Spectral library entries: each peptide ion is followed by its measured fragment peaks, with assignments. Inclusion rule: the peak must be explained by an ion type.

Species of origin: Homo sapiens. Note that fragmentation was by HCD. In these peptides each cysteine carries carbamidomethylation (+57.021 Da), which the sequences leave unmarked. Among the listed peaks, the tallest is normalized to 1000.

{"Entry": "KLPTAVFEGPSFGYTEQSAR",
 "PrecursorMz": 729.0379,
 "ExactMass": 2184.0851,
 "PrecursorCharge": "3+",
 "mass_to_charge": [120.082, 136.076, 175.120, 246.157, 252.135, 270.146, 277.119, 333.189, 369.215, 461.245, 590.291, 610.394, 621.792, 645.328, 650.305, 691.340, 757.462, 854.403, 886.513, 893.418, 911.425, 943.528, 1058.493, 1109.607, 1127.620, 1145.530, 1242.578, 1299.596],
 "i": [369, 190, 64, 57, 80, 107, 65, 129, 190, 191, 282, 153, 137, 81, 65, 641, 74, 333, 102, 70, 1000, 211, 247, 117, 102, 150, 71, 68],
 "annotation": ["imm F", "imm Y", "y1", "y2", "int PTA-H2O", "int PTA", "int FE", "y3", "int PTAV", "y4", "y5", "b6", "y11++", "int PTAVFE", "y12++", "y6", "b7", "y7", "b8", "y8-H2O", "y8", "b9", "y9", "b11-H2O", "b11", "y10", "y11", "y12"]}
How sure: 0.99

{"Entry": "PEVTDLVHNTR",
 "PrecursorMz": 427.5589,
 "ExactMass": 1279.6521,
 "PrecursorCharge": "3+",
 "mass_to_charge": [110.072, 173.128, 175.120, 183.113, 199.108, 201.124, 227.103, 264.139, 276.168, 298.141, 316.151, 326.172, 330.167, 390.211, 429.236, 510.245, 524.236, 527.270, 542.249, 583.307, 626.338, 637.324, 655.334, 739.421, 854.451, 955.507],
 "i": [236, 89, 99, 46, 608, 213, 501, 40, 103, 37, 98, 151, 92, 442, 78, 36, 31, 1000, 200, 40, 346, 35, 112, 48, 144, 44],
 "annotation": ["imm H", "int VT-CO", "y1", "int VT-H2O", "a2", "int VT", "b2", "y4++", "y2", "int VTD-H2O", "int VTD", "b3", "int EVT", "y3", "int VTDL", "y4-NH3", "b5-H2O", "y4", "b5", "y10-H2O++", "y5", "b6-H2O", "b6", "y6", "y7", "y8"]}
How sure: 0.99

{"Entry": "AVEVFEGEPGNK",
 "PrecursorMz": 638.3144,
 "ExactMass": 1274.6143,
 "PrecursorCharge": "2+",
 "mass_to_charge": [120.081, 129.103, 143.118, 155.082, 171.113, 201.124, 229.120, 249.125, 269.126, 277.119, 300.156, 397.222, 398.206, 399.224, 415.232, 601.295, 730.340, 877.406, 976.477, 1105.514],
 "i": [215, 161, 653, 123, 630, 163, 121, 114, 78, 152, 549, 69, 159, 109, 1000, 444, 308, 628, 269, 239],
 "annotation": ["imm F", "y1-H2O", "a2", "int PG", "b2", "int VE-CO", "int VE", "int FE-CO", "int PGN", "int FE", "b3", "y4-H2O", "y4-NH3", "b4", "y4", "y6", "y7", "y8", "y9", "y10"]}
How sure: 0.99